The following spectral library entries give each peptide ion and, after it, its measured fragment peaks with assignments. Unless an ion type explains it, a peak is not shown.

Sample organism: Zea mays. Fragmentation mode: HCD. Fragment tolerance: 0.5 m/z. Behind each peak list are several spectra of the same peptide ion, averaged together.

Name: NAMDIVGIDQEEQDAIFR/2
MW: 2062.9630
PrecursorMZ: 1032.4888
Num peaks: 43
158.14 148 a2 or y1-NH3
175.12 126 y1
186.13 230 b2
300.14 74 b3-NH3
317.23 138 b3
322.24 141 y2
414.25 134 b4-H2O
415.19 163 b4-NH3
432.27 585 b4
433.24 108 b4 isotope
435.33 99 y3
506.39 295 y4
507.40 69 y4 isotope
517.35 109 a5
528.34 67 b5-NH3
545.34 224 b5
546.38 61 b5 isotope
621.46 60 y5
644.39 66 b6
684.45 83 b7-NH3
701.46 74 b7
749.51 109 y6
878.57 166 y7
1007.57 93 y8
1008.59 76 y8 isotope
1118.60 123 y9-NH3
1119.63 60 y9-NH3 isotope
1135.64 262 y9
1136.62 147 y9 isotope
1250.67 585 y10
1251.65 378 y10 isotope
1363.75 149 y11
1364.75 120 y11 isotope
1403.75 59 y12-NH3
1420.78 999 y12
1421.76 773 y12 isotope
1501.86 94 y13-H2O
1519.84 474 y13
1520.85 380 y13 isotope
1632.92 79 y14
1633.94 53 y14 isotope
1747.84 70 y15
1748.88 64 y15 isotope
Confidence: very strong